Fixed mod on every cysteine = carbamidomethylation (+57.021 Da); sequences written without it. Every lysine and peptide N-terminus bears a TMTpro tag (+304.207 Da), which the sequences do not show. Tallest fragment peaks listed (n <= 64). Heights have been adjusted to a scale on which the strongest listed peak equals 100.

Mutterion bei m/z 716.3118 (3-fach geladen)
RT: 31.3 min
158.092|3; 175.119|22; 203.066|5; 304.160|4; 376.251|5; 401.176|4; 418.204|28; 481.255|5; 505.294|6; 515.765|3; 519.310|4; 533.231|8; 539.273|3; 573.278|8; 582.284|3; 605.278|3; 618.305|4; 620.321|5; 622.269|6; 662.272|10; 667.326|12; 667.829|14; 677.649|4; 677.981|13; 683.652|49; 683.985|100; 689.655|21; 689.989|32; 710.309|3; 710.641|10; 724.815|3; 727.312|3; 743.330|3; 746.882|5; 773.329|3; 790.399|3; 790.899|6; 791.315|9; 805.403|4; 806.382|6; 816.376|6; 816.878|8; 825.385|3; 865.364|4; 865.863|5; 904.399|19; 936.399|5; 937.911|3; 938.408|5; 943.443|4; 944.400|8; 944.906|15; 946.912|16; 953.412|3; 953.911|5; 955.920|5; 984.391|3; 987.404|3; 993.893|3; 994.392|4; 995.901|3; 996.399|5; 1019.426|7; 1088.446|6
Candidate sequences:
1. AENGERS[Phospho]DLEEDNER: 99%
Modifications: phosphorylation on S7; Chemical formula: C75[13C]7H133N24[15N]2O39P; Precursor error: -0.0 ppm; Intensity explained: 60%; Bond coverage: 12 of 14; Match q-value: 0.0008; Species: Homo sapiens; Neutral mass: 2145.914 Da
Peak assignments: 158.09 is y(1)-NH3; 175.12 is y(1); 304.16 is y(2); 376.25 is b(1); 401.18 is y(3)-NH3; 418.20 is y(3); 481.26 is b(6)++; 505.29 is b(2); 515.77 is b(7)-H3PO4++; 533.23 is y(4); 573.28 is b(8)-H3PO4++; 622.27 is b(8)++; 662.27 is y(5); 683.65 is prec-H3PO4+++; 683.99 is prec-H3PO4+++ M+1; 710.31 is prec-H2O+++; 710.64 is prec-NH3+++; 743.33 is b(10)++; 791.32 is y(6); 805.40 is b(5); 816.38 is b(12)-H3PO4++; 816.88 is b(12)-H3PO4++ M+1; 865.36 is b(12)++; 865.86 is b(12)++ M+1; 904.40 is y(7); 937.91 is b(14)-H3PO4++; 938.41 is b(14)-H3PO4++ M+1; 1019.43 is y(8); 1088.45 is y(9)-H3PO4

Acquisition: The material is from Homo sapiens. Conditions of this sample: run type: fraction series; extract: Fe-NTA phosphopeptide enrichment; fraction: 5. Protease for the digest: trypsin. Data were collected with HCD fragmentation on Orbitrap Ascend.